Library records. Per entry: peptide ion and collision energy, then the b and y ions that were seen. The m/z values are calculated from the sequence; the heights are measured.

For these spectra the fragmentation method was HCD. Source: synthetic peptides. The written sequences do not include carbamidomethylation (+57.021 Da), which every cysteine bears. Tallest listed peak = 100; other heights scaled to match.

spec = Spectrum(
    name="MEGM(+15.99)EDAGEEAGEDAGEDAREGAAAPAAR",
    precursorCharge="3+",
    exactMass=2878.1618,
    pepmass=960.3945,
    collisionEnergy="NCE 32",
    masses=np.array([1050.465, 706.847, 1085.983, 892.912, 957.433, 857.393, 520.783, 1143.497, 1208.018, 1021.954, 764.361, 318.112, 671.329, 175.119, 828.882, 261.090, 578.297, 684.379, 1040.560, 1310.047, 465.147, 414.246, 709.217, 813.421, 594.190]),
    heights=np.array([100, 63, 62, 53, 52, 52, 49, 42, 32, 25, 25, 23, 16, 12, 11, 11, 9, 9, 8, 8, 7, 7, 7, 6, 4]),
    label=["y22++", "y15++", "y23++", "y19++", "y20++", "y18++", "y11++", "y24++", "y25++", "y21++", "y16++", "b3", "y14++", "y1", "y17++", "b2", "y12++", "y8", "y11", "y27++", "b4", "y4", "b6", "y9", "b5"]
)

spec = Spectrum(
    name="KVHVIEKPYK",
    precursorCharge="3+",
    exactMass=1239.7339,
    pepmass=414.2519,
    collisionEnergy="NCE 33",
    masses=np.array([407.229, 147.113, 507.293, 365.230, 664.366, 777.451, 310.176, 535.324, 464.298, 876.519, 556.827, 204.118, 706.425, 228.171, 289.195]),
    heights=np.array([100, 44, 38, 32, 30, 27, 25, 17, 17, 16, 15, 9, 5, 4, 4]),
    label=["y3", "y1", "y8++", "b3", "y5", "y6", "y2", "y4", "b4", "y7", "y9++", "y3++", "b6", "b2", "b5++"]
)

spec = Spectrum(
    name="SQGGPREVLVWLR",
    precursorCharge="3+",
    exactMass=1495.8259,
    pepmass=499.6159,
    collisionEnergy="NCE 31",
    masses=np.array([641.375, 474.282, 573.351, 216.098, 175.119, 612.864, 686.435, 811.406, 584.353, 288.203, 924.490, 705.404, 712.337, 785.503, 287.179, 273.119, 914.546, 237.645, 605.322]),
    heights=np.array([100, 13, 11, 11, 8, 7, 5, 4, 4, 3, 3, 2, 2, 1, 1, 1, 1, 1, 1]),
    label=["y11++", "y3", "y4", "b2", "y1", "y10++", "y5", "b8", "y9++", "y2", "b9", "y12++", "b7", "y6", "y4++", "b3", "y7", "y3++", "b11++"]
)

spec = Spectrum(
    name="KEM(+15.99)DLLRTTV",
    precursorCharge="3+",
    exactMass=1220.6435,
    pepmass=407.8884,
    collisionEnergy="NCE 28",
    masses=np.array([589.367, 520.207, 552.790, 476.283, 118.086, 633.291, 502.266, 451.742, 405.180, 260.607, 219.134, 203.094, 258.145, 702.451, 295.187, 317.149, 320.182, 746.375, 351.729]),
    heights=np.array([100, 100, 57, 52, 25, 18, 14, 11, 7, 5, 4, 3, 3, 2, 2, 2, 2, 1, 1]),
    label=["y5", "b4", "b9++", "y4", "y1", "b5", "b8++", "b7++", "b3", "b4++", "y2", "b3++", "b2", "y6", "y5++", "b5++", "y3", "b6", "y6++"]
)

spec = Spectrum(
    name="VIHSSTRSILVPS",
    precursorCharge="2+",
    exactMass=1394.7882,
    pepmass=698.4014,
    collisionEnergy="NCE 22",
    masses=np.array([597.354, 203.103, 1193.700, 547.819, 592.325, 491.277, 1094.632, 302.171, 350.219, 981.548, 1046.584, 1183.643, 959.552, 213.160, 437.251, 872.520, 434.735]),
    heights=np.array([100, 83, 54, 44, 22, 13, 10, 8, 6, 5, 4, 2, 2, 1, 1, 1, 1]),
    label=["b11++", "y2", "b11", "b10++", "y11++", "b9++", "b10", "y3", "b3", "b9", "y10", "y11", "y9", "b2", "b4", "y8", "b8++"]
)

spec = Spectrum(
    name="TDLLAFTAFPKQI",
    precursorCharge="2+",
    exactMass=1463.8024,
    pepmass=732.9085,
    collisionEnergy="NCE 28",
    masses=np.array([485.308, 330.166, 1022.567, 951.530, 632.377, 804.461, 217.082, 514.287, 443.250, 1135.651, 703.414, 260.160, 388.255, 661.356, 833.440, 980.509, 762.403, 1248.735, 1333.715, 132.102, 667.361, 624.871, 1363.762, 1205.656, 1077.562, 568.329]),
    heights=np.array([100, 83, 44, 43, 29, 28, 25, 22, 21, 15, 15, 15, 10, 8, 8, 6, 4, 4, 3, 3, 1, 1, 1, 1, 1, 1]),
    label=["y4", "b3", "y9", "y8", "y5", "y7", "b2", "b5", "b4", "y10", "y6", "y2", "y3", "b6", "b8", "b9", "b7", "y11", "b12", "y1", "b12++", "y11++", "y12", "b11", "b10", "y10++"]
)

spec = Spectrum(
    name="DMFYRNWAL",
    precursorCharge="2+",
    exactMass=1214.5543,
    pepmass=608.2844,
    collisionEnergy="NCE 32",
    masses=np.array([969.494, 822.426, 132.102, 827.350, 1084.467, 203.139, 247.075, 659.362, 1013.430, 713.308]),
    heights=np.array([100, 75, 65, 51, 46, 41, 40, 34, 30, 26]),
    label=["y7", "y6", "y1", "b6", "b8", "y2", "b2", "y5", "b7", "b5"]
)

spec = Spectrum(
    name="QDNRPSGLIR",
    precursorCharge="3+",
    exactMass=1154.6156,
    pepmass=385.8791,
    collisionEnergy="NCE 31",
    masses=np.array([456.772, 175.119, 458.309, 514.286, 545.341, 288.203, 642.393, 401.287, 399.751, 321.700, 201.147]),
    heights=np.array([100, 78, 74, 70, 64, 62, 44, 23, 18, 18, 5]),
    label=["y8++", "y1", "y4", "y9++", "y5", "y2", "y6", "y3", "y7++", "y6++", "y3++"]
)

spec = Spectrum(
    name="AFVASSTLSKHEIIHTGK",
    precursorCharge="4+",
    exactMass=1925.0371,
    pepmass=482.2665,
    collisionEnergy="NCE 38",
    masses=np.array([219.113, 305.182, 442.241, 934.510, 769.420, 204.134, 467.759, 555.325, 575.322, 147.113, 797.452, 668.409, 725.904, 631.864, 804.939, 682.388, 1149.637, 318.181, 1062.605, 531.806, 742.909, 484.272, 455.261, 513.283, 565.304, 421.579]),
    heights=np.array([100, 87, 68, 45, 41, 40, 38, 35, 31, 31, 29, 27, 24, 24, 23, 20, 18, 16, 13, 7, 4, 4, 4, 4, 3, 3]),
    label=["b2", "y3", "y4", "y8", "y14++", "y2", "y8++", "y5", "y10++", "y1", "y7", "y6", "y13++", "y11++", "y15++", "y12++", "y10", "b3", "y9", "y9++", "b14++", "y13+++", "y12+++", "y14+++", "b11++", "y11+++"]
)

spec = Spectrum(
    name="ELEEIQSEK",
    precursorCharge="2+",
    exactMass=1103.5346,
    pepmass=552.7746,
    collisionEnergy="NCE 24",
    masses=np.array([491.246, 862.415, 604.330, 733.373, 363.187, 243.134, 431.711, 147.113, 372.177, 276.155, 488.253, 501.219, 614.303, 975.499, 302.669, 742.362, 367.190]),
    heights=np.array([100, 88, 82, 78, 68, 28, 15, 11, 9, 7, 7, 5, 3, 2, 2, 2, 1]),
    label=["y4", "y7", "y5", "y6", "y3", "b2", "y7++", "y1", "b3", "y2", "y8++", "b4", "b5", "y8", "y5++", "b6", "y6++"]
)

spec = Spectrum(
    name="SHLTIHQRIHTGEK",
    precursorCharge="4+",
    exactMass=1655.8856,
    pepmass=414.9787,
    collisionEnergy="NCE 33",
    masses=np.array([225.098, 553.297, 484.767, 147.113, 660.363, 434.225, 338.182, 609.839, 333.177, 439.230, 369.200, 167.092, 478.272, 440.577, 571.283, 487.270, 408.563, 461.253, 968.527, 504.267, 406.895, 552.314, 612.341, 420.738, 276.155, 543.812, 345.190, 325.182, 523.958, 684.367, 409.219, 286.145, 716.905, 442.246, 1105.586, 217.616]),
    heights=np.array([100, 45, 28, 26, 23, 22, 22, 19, 18, 17, 16, 15, 14, 7, 6, 6, 6, 6, 5, 5, 4, 4, 4, 4, 4, 3, 2, 2, 2, 2, 2, 2, 2, 2, 1, 1]),
    label=["b2", "y9++", "y8++", "y1", "y11++", "y4", "b3", "y10++", "y3", "b4", "y9+++", "y3++", "y12+++", "y11+++", "y5", "b8++", "b10+++", "b12+++", "y8", "b13+++", "y10+++", "b5", "b10++", "y7++", "y2", "b9++", "b6++", "b8+++", "y13+++", "y6", "b7++", "y5++", "y12++", "b11+++", "y9", "y4++"]
)

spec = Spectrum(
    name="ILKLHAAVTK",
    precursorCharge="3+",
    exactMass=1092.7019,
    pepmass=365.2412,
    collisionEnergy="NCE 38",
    masses=np.array([248.160, 147.113, 489.303, 626.362, 313.685, 418.266, 739.446, 347.229, 355.270, 227.175, 434.274, 370.227, 303.210, 374.247]),
    heights=np.array([100, 89, 55, 48, 48, 39, 23, 22, 13, 11, 10, 9, 8, 4]),
    label=["y2", "y1", "y5", "y6", "y6++", "y4", "y7", "y3", "b3", "b2", "y8++", "y7++", "b5++", "b7++"]
)